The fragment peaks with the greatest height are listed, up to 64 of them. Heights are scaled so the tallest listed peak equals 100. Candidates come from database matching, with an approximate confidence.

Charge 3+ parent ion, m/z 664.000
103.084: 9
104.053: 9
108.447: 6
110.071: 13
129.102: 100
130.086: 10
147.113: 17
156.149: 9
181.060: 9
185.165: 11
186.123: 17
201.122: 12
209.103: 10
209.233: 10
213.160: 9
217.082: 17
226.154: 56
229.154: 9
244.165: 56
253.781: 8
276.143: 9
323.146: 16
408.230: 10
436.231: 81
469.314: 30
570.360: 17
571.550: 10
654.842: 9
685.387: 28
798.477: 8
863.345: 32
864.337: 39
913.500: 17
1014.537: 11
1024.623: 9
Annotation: 147.113 -> y1, 244.165 -> y2, 469.314 -> y4, 570.360 -> y5, 685.387 -> y6, 798.477 -> y7, 913.500 -> y8, 1014.537 -> y9, 186.123 -> b2, 863.345 -> b8, 129.102 -> y1-H2O, 130.086 -> y1-NH3, 226.154 -> y2-H2O, 104.053 -> imm(M)
Sequence: GKSESQMDITDIN[Deamidated]TPKPK, 99%
Formula: C83H140N22O32S; Monoisotopic mass: 1988.9725 Da; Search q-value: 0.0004; Protein's organism: Homo sapiens; Measured neutral mass: 1988.978 Da; Order taken from the database: G1-K2, S3-D8, P15-K16

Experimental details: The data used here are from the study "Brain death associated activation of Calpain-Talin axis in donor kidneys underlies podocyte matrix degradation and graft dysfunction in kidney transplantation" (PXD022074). The sample analysed here came from Homo sapiens. Sample conditions: run type: fraction series; material: kidney cortex biopsy, pooled; fraction: gel slice 08. The peptides result from digestion with trypsin. For these measurements the instrument was Q Exactive HF.